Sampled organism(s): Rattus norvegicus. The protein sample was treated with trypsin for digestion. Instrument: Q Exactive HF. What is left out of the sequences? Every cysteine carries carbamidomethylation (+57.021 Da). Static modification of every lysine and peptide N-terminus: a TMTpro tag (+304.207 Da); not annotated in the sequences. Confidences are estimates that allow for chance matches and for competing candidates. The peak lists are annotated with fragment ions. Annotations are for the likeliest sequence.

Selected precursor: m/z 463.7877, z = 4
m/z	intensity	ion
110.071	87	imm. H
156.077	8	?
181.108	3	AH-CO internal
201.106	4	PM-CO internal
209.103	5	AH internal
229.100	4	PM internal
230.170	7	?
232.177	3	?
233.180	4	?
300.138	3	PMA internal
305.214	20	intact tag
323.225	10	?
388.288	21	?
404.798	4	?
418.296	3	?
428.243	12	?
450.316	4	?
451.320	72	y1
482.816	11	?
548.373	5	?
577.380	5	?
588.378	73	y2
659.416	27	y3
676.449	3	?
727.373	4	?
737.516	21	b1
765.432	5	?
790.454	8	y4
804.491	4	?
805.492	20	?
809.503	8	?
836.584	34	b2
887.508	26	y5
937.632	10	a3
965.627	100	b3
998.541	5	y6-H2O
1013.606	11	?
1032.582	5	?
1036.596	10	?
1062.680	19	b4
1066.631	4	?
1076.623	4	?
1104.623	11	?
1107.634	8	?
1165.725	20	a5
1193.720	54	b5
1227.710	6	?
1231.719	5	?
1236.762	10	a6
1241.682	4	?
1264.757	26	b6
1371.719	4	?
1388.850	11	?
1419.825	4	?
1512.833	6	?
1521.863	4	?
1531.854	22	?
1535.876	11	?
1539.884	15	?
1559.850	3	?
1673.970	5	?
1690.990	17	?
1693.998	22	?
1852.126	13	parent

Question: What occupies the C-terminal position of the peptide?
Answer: Lysine [K].

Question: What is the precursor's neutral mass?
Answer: 1851.122 Da, i.e. (m/z − 1.00728) × 4.

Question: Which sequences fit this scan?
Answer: KVEPMAHK, 99%

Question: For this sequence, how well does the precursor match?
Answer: Computed m/z 463.7878, giving -0.3 ppm error.

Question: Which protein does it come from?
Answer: Erythrocyte membrane protein band 4.1-like 2 (Epb41l2, A0A0G2K162), residues 769 to 776.

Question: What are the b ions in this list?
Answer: b1, b2, b3, b4, b5 and b6.

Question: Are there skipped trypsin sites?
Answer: It contains 1, located after K1.